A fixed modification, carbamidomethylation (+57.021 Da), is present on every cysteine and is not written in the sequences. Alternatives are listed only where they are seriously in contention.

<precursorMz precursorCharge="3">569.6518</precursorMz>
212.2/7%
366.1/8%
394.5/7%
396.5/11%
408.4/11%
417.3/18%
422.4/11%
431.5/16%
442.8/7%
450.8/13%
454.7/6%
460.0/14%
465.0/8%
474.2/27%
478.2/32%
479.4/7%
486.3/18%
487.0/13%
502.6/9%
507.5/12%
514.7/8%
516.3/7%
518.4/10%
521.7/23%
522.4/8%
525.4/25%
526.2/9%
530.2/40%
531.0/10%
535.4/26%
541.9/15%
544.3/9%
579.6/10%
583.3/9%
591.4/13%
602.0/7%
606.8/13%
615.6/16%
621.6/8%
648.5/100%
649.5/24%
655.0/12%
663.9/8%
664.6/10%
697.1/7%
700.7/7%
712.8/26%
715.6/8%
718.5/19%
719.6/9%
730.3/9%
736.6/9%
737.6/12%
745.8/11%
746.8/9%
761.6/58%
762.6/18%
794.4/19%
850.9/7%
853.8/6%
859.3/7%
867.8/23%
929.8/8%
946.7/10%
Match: EGKPIPNPLLGLDSTR
Match probability: 99%
Theoretical neutral mass: 1705.9363 Da
Error: -1.6 ppm
Matched intensity: 46%
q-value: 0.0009
Protein's organism: Drosophila melanogaster
Identified fragments:
212.2/7% (n/a)
366.1/8% (n/a)
394.5/7% (n/a)
396.5/11% (n/a)
408.4/11% (n/a)
417.3/18% (b8++)
422.4/11% (n/a)
431.5/16% (n/a)
442.8/7% (n/a)
450.8/13% (n/a)
454.7/6% (n/a)
460.0/14% (n/a)
465.0/8% (n/a)
474.2/27% (b9++)
478.2/32% (y4)
479.4/7% (n/a)
486.3/18% (y9++)
487.0/13% (n/a)
502.6/9% (n/a)
507.5/12% (b5-H2O)
514.7/8% (n/a)
516.3/7% (n/a)
518.4/10% (n/a)
521.7/23% (n/a)
522.4/8% (n/a)
525.4/25% (b5)
526.2/9% (b5 M+1)
530.2/40% (b10++)
531.0/10% (n/a)
535.4/26% (n/a)
541.9/15% (n/a)
544.3/9% (n/a)
579.6/10% (n/a)
583.3/9% (n/a)
591.4/13% (y5)
602.0/7% (n/a)
606.8/13% (n/a)
615.6/16% (b12++)
621.6/8% (n/a)
648.5/100% (y6 or y12++)
649.5/24% (n/a)
655.0/12% (n/a)
663.9/8% (n/a)
664.6/10% (n/a)
697.1/7% (y13++)
700.7/7% (n/a)
712.8/26% (n/a)
715.6/8% (n/a)
718.5/19% (b7-H2O)
719.6/9% (b7-H2O M+1)
730.3/9% (n/a)
736.6/9% (b7)
737.6/12% (n/a)
745.8/11% (n/a)
746.8/9% (n/a)
761.6/58% (y7)
762.6/18% (y7 M+1)
794.4/19% (n/a)
850.9/7% (n/a)
853.8/6% (n/a)
859.3/7% (n/a)
867.8/23% (n/a)
929.8/8% (n/a)
946.7/10% (b9)

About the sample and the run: The sample was prepared from Drosophila melanogaster. Experimental condition: strain: S2; material: cells, immunoprecipitated gel band. Proteins were subjected to digestion with trypsin. The measurements used LTQ Orbitrap Elite as the mass spectrometer and CID for fragmentation. Low-resolution MS/MS; allow 0.5 m/z on fragment masses.